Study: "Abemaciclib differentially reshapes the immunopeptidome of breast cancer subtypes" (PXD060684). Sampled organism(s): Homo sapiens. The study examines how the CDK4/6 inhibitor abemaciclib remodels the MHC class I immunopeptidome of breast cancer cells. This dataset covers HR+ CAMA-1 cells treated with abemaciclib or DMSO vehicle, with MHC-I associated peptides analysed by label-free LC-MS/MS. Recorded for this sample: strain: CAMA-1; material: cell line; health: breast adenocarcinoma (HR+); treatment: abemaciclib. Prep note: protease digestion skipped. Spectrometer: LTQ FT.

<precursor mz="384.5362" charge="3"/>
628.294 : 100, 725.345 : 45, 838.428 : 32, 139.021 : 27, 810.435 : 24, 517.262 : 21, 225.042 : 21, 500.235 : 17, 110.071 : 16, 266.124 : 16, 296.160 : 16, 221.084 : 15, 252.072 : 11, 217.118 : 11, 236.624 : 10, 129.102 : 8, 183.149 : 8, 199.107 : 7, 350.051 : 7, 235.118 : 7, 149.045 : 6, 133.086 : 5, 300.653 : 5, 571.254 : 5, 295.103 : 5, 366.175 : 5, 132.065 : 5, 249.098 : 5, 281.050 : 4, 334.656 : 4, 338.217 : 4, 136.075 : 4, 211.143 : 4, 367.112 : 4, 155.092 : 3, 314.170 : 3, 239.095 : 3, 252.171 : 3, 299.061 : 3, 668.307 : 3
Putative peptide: HQPHQPLPPT (confident, 99%)
Elemental formula: C52H78N16O14
Error: -1.4 ppm
Cleavages seen: 6 of 9
From protein: Beta-casein (CSN2, P02666)
Precursor neutral mass: 1150.587 Da
Fragment annotation:
628.294 : 100 = b5, 725.345 : 45 = b6, 838.428 : 32 = b7, 139.021 : 27 = ?, 810.435 : 24 = a7, 517.262 : 21 = ?, 225.042 : 21 = ?, 500.235 : 17 = b4, 110.071 : 16 = Imm-H, 266.124 : 16 = b2, 296.160 : 16 = y3-H2O, 221.084 : 15 = ?, 252.072 : 11 = ?, 217.118 : 11 = y2, 236.624 : 10 = ?, 129.102 : 8 = ?, 183.149 : 8 = PL-CO internal, 199.107 : 7 = y2-H2O, 350.051 : 7 = ?, 235.118 : 7 = PH internal, 149.045 : 6 = ?, 133.086 : 5 = ?, 300.653 : 5 = ?, 571.254 : 5 = ?, 295.103 : 5 = ?, 366.175 : 5 = ?, 132.065 : 5 = ?, 249.098 : 5 = b2-NH3, 281.050 : 4 = ?, 334.656 : 4 = ?, 338.217 : 4 = ?, 136.075 : 4 = ?, 211.143 : 4 = PL internal, 367.112 : 4 = ?, 155.092 : 3 = ?, 314.170 : 3 = y3, 239.095 : 3 = ?, 252.171 : 3 = ?, 299.061 : 3 = ?, 668.307 : 3 = ?